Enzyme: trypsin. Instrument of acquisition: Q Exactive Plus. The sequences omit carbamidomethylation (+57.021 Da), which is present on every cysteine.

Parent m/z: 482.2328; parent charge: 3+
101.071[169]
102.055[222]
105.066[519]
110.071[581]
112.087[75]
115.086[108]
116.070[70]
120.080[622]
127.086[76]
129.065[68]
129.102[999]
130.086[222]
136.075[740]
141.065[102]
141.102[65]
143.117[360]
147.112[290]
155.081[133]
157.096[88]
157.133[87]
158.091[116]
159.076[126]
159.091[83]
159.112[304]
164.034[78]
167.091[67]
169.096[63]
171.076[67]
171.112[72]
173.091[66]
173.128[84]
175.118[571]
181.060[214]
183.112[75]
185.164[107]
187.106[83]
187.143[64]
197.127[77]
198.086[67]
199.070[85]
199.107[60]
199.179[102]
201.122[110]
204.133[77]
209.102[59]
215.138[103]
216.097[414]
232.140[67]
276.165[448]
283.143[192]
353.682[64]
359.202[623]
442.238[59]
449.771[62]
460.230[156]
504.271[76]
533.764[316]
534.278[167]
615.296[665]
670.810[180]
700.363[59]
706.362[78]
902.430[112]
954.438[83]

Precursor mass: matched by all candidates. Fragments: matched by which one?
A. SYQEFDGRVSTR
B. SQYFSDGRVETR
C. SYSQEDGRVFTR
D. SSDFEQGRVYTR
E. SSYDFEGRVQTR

Candidate B.

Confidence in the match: 0.99
Interpreted peaks: 101.071 imm. Q, 102.055 imm. E, 112.087 imm. R-17, 120.080 imm. F, 136.075 imm. Y, 158.091 y1-17, 175.118 y1, 198.086 b2-18, 199.070 b2-17, 216.097 b2, 276.165 y2, 359.202 y6^2, 442.238 int GRVE, 460.230 y8^2, 504.271 y4, 533.764 y9^2, 615.296 y10^2, 670.810 y11-17^2, 700.363 y6-17, 902.430 y8-17